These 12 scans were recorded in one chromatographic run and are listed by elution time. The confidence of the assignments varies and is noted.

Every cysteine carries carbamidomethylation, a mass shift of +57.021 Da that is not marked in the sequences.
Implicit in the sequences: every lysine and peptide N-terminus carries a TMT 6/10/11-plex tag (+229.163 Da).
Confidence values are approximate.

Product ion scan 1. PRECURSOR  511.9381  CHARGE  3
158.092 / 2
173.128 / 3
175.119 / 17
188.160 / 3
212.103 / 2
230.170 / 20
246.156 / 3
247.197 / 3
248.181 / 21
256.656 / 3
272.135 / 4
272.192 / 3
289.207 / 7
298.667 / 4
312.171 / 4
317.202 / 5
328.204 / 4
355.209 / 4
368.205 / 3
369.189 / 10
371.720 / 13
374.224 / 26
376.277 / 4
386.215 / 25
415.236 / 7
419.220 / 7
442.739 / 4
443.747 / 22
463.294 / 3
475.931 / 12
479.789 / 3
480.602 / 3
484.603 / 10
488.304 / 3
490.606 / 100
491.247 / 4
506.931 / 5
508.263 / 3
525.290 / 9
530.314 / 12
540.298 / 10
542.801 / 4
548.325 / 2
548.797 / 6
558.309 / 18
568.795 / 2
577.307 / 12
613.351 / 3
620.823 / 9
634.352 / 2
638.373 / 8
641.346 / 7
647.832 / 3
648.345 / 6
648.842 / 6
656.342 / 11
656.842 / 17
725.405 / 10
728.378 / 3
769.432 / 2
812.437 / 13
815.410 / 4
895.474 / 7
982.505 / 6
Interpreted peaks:
  175.12 y1+
  386.22 y3+
  328.20 y5++
  371.72 y6++
  415.24 y7++
  317.20 b1+
  374.22 b2+
  558.31 b4+
  158.09 y1-NH3+
  272.14 y2-NH3+
  368.21 y3-H2O+
  369.19 y3-NH3+
  525.29 y4-NH3+
  638.37 y5-NH3+
  725.41 y6-NH3+
  812.44 y7-NH3+
  540.30 b4-H2O+
  641.35 b5-CH4SO+
  728.38 b6-CH4SO+
  815.41 b7-CH4SO+
  289.21 a1+
  530.31 a4+
  490.61 precursor-CH4SO+++
  230.17 cleaved tag
Candidate: SGPSM(+15.99)SSLRPNR (secure)
Theoretical neutral mass: 1532.7932 Da | Mass error: -0.5 ppm | Order taken from the database: P3-S4, L8-R9, P10-N11

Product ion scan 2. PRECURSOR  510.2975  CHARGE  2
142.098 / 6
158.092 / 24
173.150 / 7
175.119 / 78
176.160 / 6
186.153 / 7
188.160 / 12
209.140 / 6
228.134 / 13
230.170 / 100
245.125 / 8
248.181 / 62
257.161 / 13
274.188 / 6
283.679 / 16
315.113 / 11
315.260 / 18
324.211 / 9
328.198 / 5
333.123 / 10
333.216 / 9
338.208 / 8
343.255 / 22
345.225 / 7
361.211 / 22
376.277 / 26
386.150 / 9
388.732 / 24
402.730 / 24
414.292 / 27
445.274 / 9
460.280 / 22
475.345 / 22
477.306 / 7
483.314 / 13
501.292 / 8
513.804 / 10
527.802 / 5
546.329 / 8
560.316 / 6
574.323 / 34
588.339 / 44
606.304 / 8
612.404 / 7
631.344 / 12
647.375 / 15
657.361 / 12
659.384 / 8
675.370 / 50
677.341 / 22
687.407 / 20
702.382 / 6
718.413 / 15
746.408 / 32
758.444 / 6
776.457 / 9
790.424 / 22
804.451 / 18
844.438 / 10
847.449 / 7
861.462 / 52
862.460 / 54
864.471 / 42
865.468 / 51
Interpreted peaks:
  175.12 y1+
  560.32 y5+
  659.38 y6+
  361.21 b1+
  460.28 b2+
  588.34 b3+
  687.41 b4+
  758.44 b5+
  158.09 y1-NH3+
  245.13 y2-NH3+
  333.22 a1+
  501.29 precursor-H2O++
  230.17 cleaved tag
Candidate: MVQVASR (favoured)
Likely also present: LACTAVR (2+, m/z 510.30): y2+ 274.19, y3+ 345.23, b2+ 414.29, b3+ 574.32, y5+ 606.30, b4+ 675.37, y6+ 677.34, b5+ 746.41

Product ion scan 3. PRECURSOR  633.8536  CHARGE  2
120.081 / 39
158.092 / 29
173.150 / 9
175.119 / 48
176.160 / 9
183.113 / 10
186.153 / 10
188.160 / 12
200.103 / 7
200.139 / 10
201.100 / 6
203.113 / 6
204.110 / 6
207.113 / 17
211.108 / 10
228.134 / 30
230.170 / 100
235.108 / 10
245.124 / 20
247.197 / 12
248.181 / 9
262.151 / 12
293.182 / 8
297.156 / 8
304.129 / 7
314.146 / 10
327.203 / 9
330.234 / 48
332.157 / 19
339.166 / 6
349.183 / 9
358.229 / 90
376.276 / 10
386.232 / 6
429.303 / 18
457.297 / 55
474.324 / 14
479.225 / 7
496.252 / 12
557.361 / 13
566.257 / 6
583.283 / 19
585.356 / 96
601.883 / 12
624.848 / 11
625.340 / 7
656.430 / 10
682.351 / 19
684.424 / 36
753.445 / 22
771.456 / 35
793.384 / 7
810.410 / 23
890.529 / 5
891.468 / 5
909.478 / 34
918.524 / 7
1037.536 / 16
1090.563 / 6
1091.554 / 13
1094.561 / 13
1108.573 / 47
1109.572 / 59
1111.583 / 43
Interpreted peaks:
  175.12 y1+
  262.15 y2+
  349.18 y3+
  496.25 y4+
  583.28 y5+
  682.35 y6+
  810.41 y7+
  909.48 y8+
  358.23 b1+
  457.30 b2+
  585.36 b3+
  684.42 b4+
  771.46 b5+
  918.52 b6+
  158.09 y1-NH3+
  245.12 y2-NH3+
  332.16 y3-NH3+
  479.23 y4-NH3+
  566.26 y5-NH3+
  793.38 y7-NH3+
  891.47 y8-H2O+
  753.45 b5-H2O+
  330.23 a1+
  429.30 a2+
  557.36 a3+
  656.43 a4+
  890.53 a6+
  624.85 precursor-H2O++
  625.34 precursor-NH3++
  200.14 internal VQ-CO
  207.11 internal SF-CO
  228.13 internal VQ
  235.11 internal SF
  327.20 internal VQV
  120.08 immonium F
  230.17 cleaved tag
Candidate: QVQVSFSSR (secure)
Theoretical neutral mass: 1265.6931 Da | Mass error: -0.3 ppm | Order taken from the database: none

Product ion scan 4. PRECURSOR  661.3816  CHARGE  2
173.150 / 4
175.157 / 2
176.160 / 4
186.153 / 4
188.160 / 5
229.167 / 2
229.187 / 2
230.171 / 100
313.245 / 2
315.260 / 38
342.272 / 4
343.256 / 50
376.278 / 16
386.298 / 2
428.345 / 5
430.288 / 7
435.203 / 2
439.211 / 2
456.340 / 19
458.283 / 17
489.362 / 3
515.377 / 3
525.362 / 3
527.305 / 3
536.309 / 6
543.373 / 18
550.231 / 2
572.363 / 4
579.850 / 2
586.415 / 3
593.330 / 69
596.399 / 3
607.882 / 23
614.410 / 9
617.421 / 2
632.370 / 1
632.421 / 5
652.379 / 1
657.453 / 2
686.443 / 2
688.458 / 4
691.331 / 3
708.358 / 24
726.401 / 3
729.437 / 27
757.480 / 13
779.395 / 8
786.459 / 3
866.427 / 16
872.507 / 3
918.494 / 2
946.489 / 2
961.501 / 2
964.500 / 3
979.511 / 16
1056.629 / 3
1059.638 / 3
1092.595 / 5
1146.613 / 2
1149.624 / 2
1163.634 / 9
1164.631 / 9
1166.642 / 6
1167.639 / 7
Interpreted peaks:
  376.28 y1+
  779.40 y4+
  866.43 y5+
  979.51 y6+
  343.26 b1+
  456.34 b2+
  543.37 b3+
  946.49 b6+
  961.50 y6-H2O+
  525.36 b3-H2O+
  315.26 a1+
  428.35 a2+
  515.38 a3+
  918.49 a6+
  652.38 precursor-H2O++
  230.17 cleaved tag
Candidate: ILSDCQK (uncertain); or ILSDQCK (outside chance)

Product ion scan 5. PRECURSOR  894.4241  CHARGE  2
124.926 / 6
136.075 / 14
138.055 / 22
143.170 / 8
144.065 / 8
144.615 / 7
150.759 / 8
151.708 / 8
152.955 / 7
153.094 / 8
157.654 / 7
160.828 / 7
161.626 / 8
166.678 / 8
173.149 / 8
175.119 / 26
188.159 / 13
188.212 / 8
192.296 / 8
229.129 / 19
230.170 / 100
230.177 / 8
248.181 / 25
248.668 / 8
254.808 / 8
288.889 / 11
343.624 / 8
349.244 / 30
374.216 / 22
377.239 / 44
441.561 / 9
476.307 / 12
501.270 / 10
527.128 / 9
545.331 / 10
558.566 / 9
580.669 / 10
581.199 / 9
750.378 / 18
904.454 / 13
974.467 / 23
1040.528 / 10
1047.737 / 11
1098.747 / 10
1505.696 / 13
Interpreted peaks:
  175.12 y1+
  374.22 y4+
  377.24 b1+
  476.31 b2+
  750.38 b4+
  904.45 b6+
  229.13 y2-NH3+
  974.47 y10-CH4SO+
  349.24 a1+
  136.08 immonium Y
  230.17 cleaved tag
Candidate: FVCNPGYM(+15.99)AEGAAR (probable)
Theoretical neutral mass: 1786.8334 Da | Mass error: +0.2 ppm | Order taken from the database: C3-N4, P5-G6, Y7-E10, G11-A13

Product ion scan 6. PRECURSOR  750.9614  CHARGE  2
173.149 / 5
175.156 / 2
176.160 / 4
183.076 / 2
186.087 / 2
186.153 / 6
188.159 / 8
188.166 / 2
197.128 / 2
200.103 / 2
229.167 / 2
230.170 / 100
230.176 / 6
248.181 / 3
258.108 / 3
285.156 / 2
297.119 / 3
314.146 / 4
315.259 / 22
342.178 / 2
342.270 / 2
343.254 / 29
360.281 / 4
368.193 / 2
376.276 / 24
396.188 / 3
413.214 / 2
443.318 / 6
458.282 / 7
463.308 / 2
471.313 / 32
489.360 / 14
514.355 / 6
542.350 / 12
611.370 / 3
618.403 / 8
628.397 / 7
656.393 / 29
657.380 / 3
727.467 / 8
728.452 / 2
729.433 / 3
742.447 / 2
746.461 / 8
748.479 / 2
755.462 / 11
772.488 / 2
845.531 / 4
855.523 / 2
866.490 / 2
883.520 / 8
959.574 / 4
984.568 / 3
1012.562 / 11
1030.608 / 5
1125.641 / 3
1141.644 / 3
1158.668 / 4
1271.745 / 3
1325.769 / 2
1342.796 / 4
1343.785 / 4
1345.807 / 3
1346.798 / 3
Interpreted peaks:
  376.28 y1+
  489.36 y2+
  618.40 y3+
  746.46 y4+
  845.53 y5+
  959.57 y6+
  1030.61 y7+
  1158.67 y8+
  343.25 b1+
  471.31 b2+
  542.35 b3+
  656.39 b4+
  755.46 b5+
  883.52 b6+
  1012.56 b7+
  1125.64 b8+
  728.45 y4-H2O+
  729.43 y4-NH3+
  1141.64 y8-NH3+
  866.49 b6-NH3+
  315.26 a1+
  443.32 a2+
  514.36 a3+
  628.40 a4+
  727.47 a5+
  855.52 a6+
  984.57 a7+
  742.45 precursor-NH3++
  186.09 internal AN
  200.10 internal QA
  258.11 internal QE
  285.16 internal ANV
  314.15 internal QAN
  342.18 internal NVQ
  413.21 internal QANV
  230.17 cleaved tag
Candidate: LQANVQELK (secure)
Theoretical neutral mass: 1499.9077 Da | Mass error: +0.3 ppm | Order taken from the database: none

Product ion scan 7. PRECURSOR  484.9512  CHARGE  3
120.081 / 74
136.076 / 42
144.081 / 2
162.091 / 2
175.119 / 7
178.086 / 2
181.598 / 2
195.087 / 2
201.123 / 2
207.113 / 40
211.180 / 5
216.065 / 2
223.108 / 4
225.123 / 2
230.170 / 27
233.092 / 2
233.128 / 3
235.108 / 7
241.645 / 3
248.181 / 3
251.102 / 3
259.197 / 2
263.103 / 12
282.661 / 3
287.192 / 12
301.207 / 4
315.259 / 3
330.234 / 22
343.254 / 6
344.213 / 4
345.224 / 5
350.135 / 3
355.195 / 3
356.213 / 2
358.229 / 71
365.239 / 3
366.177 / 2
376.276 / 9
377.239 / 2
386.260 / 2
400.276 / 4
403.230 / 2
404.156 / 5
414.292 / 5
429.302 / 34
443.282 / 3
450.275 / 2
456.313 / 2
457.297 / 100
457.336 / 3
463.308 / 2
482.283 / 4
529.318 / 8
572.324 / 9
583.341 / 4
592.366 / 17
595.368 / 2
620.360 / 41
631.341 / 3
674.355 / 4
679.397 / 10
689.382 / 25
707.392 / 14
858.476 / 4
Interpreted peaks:
  175.12 y1+
  345.22 y3+
  482.28 y4+
  241.65 y4++
  595.37 y5+
  343.25 b1+
  400.28 b2+
  529.32 b3+
  858.48 b6+
  315.26 a1+
  230.17 cleaved tag
Candidate: LGELTDLHGLR (favoured)

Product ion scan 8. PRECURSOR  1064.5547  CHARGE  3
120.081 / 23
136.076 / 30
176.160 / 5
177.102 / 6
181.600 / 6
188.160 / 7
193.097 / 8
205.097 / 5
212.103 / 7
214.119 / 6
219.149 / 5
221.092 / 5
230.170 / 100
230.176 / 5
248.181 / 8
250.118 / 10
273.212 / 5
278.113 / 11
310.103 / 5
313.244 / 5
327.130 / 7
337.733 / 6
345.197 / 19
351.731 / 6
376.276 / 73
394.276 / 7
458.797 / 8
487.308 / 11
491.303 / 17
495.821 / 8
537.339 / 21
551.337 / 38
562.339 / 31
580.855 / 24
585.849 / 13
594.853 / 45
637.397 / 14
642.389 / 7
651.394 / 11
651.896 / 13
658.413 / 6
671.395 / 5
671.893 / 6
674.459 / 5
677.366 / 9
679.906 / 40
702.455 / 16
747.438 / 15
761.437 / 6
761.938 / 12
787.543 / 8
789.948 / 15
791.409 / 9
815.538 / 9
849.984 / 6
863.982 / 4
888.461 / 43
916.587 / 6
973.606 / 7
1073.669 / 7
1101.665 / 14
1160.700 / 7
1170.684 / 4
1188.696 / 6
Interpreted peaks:
  376.28 y1+
  491.30 y2+
  562.34 y3+
  677.37 y4+
  791.41 y5+
  888.46 y6+
  345.20 b1+
  702.46 b2+
  351.73 b2++
  815.54 b3+
  916.59 b4+
  458.80 b4++
  973.61 b5+
  487.31 b5++
  1101.67 b6+
  551.34 b6++
  1188.70 b7+
  594.85 b7++
  651.39 b8++
  679.91 b9++
  761.44 b10++
  789.95 b11++
  1170.68 b7-H2O+
  585.85 b7-H2O++
  642.39 b8-H2O++
  671.40 b9-NH3++
  674.46 a2+
  787.54 a3+
  1073.67 a6+
  1160.70 a7+
  177.10 internal GF-CO
  193.10 internal GY-CO
  205.10 internal GF
  212.10 internal PN
  214.12 internal VN
  221.09 internal GY
  250.12 internal NY-CO
  278.11 internal NY
  327.13 internal DPN
  120.08 immonium F
  136.08 immonium Y
  230.17 cleaved tag
  651.90 b8++ 13C
  671.89 b9-NH3++ 13C
Candidate: DKITGQSLGYGFVNYSDPNDADK (secure)
Theoretical neutral mass: 3190.6391 Da | Mass error: +1.0 ppm | Order taken from the database: F12-D17

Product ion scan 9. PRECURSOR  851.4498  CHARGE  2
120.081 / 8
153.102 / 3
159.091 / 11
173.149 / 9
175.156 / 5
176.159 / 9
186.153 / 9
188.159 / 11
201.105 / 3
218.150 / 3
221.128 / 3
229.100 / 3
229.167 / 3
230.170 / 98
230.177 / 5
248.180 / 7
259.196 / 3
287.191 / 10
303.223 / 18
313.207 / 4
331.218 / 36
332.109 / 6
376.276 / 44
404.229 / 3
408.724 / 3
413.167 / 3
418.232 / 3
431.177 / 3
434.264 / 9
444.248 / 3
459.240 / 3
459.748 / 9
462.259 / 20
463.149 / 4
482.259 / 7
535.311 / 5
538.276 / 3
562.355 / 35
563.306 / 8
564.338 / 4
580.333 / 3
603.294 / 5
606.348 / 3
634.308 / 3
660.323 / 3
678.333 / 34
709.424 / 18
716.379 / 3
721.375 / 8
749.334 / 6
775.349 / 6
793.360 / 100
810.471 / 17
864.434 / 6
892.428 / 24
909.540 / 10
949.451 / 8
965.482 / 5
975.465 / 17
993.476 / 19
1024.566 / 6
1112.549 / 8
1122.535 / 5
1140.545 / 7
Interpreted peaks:
  376.28 y1+
  562.36 y2+
  709.42 y3+
  331.22 b1+
  993.48 b7+
  1140.55 b8+
  975.47 b7-H2O+
  1122.54 b8-H2O+
  303.22 a1+
  965.48 a7+
  1112.55 a8+
  463.15 internal SMED
  120.08 immonium F
  159.09 immonium W
  230.17 cleaved tag
Candidate: TLSSMEDFWK (uncertain)

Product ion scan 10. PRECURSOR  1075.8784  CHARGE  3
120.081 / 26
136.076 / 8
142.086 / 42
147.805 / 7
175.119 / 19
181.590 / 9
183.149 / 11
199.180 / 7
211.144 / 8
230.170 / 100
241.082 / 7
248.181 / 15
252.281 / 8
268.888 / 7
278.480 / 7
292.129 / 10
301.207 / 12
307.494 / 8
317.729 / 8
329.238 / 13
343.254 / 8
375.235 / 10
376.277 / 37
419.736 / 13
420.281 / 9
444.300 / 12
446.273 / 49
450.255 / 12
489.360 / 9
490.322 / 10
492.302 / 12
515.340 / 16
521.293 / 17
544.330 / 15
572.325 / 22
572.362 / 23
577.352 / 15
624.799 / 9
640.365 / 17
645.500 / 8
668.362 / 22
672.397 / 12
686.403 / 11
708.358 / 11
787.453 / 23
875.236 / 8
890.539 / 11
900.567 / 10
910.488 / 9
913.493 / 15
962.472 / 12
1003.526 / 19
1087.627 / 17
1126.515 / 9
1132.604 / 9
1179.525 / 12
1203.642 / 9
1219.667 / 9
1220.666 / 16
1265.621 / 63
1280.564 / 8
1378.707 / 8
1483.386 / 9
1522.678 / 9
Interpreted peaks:
  175.12 y1+
  375.24 y3+
  446.27 y4+
  962.47 y9+
  1179.53 y11+
  1280.56 y12+
  1522.68 y16+
  444.30 b2+
  572.36 b3+
  686.40 b4+
  787.45 b5+
  1003.53 b7+
  1265.62 b9+
  1378.71 b10+
  120.08 immonium F
  230.17 cleaved tag
Candidate: TLQNTSEFDILVIGGGATGCGCALDAVTR (secure)
Theoretical neutral mass: 3224.6009 Da | Mass error: +3.9 ppm | Order taken from the database: T1-L2, S6-E7, F8-D9, L11-I13, G14-A17, G19-C20, G21-D25, V27-T28

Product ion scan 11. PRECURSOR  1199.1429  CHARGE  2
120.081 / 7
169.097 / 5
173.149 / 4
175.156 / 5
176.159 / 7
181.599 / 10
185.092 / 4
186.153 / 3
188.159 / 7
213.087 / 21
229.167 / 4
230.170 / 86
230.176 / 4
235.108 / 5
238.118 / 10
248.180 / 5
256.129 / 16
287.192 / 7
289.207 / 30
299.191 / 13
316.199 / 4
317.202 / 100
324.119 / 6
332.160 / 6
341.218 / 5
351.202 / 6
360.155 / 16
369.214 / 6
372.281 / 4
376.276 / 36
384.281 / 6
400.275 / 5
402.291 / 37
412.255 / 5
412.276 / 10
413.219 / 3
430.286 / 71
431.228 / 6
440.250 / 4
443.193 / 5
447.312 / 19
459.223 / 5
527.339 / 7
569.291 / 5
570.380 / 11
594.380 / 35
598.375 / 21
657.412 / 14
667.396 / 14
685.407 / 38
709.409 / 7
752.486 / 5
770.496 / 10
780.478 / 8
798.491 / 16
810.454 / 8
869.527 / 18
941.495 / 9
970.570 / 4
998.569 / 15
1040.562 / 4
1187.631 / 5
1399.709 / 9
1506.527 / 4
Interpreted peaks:
  376.28 y1+
  447.31 y2+
  594.38 y3+
  709.41 y4+
  810.45 y5+
  941.50 y6+
  1040.56 y7+
  1187.63 y8+
  1399.71 y10+
  317.20 b1+
  430.29 b2+
  527.34 b3+
  598.38 b4+
  685.41 b5+
  798.49 b6+
  869.53 b7+
  998.57 b8+
  412.28 b2-H2O+
  667.40 b5-H2O+
  780.48 b6-H2O+
  289.21 a1+
  402.29 a2+
  570.38 a4+
  657.41 a5+
  770.50 a6+
  970.57 a8+
  169.10 internal PA
  185.09 internal PD-CO
  213.09 internal PD
  238.12 internal PAS-H2O
  256.13 internal PAS
  332.16 internal VMT
  360.16 internal PDF
  369.21 internal LPAS
  440.25 internal PASLA
  459.22 internal PDFV
  569.29 internal PASLAE
  120.08 immonium F
  230.17 cleaved tag
Candidate: SLPASLAEPDFVMTDFAK (secure)
Theoretical neutral mass: 2396.2703 Da | Mass error: +0.4 ppm | Order taken from the database: P9-D10

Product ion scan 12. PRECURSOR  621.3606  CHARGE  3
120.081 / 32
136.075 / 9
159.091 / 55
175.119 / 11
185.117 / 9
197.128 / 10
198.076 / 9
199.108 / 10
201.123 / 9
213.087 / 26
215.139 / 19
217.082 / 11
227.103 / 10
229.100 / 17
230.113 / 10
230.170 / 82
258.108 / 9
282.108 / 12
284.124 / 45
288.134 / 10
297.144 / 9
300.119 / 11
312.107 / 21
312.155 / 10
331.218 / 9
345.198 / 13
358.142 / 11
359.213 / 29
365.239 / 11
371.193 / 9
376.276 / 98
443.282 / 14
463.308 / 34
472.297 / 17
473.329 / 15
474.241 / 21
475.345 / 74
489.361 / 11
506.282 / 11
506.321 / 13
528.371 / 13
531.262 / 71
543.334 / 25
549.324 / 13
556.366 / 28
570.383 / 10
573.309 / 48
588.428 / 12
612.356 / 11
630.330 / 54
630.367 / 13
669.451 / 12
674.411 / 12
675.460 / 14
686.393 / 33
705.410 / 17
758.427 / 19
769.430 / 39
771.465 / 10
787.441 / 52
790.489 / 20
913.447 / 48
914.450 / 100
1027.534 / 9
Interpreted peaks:
  376.28 y1+
  475.35 y2+
  588.43 y3+
  675.46 y4+
  790.49 y5+
  345.20 b1+
  474.24 b2+
  573.31 b3+
  686.39 b4+
  787.44 b5+
  769.43 b5-H2O+
  159.09 immonium W
  230.17 cleaved tag
Candidate: DEVITWVDSIVK (secure)
Theoretical neutral mass: 1861.0603 Da | Mass error: -0.2 ppm | Order taken from the database: W6-V7

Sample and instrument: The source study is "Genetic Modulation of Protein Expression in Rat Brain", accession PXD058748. This sample is of Rattus norvegicus origin. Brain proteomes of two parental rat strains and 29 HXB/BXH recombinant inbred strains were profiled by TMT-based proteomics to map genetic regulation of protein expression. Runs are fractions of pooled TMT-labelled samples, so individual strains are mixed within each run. Sample details: material: whole brain. Digested with trypsin. Mass spectrometer Orbitrap Fusion, fragmentation HCD.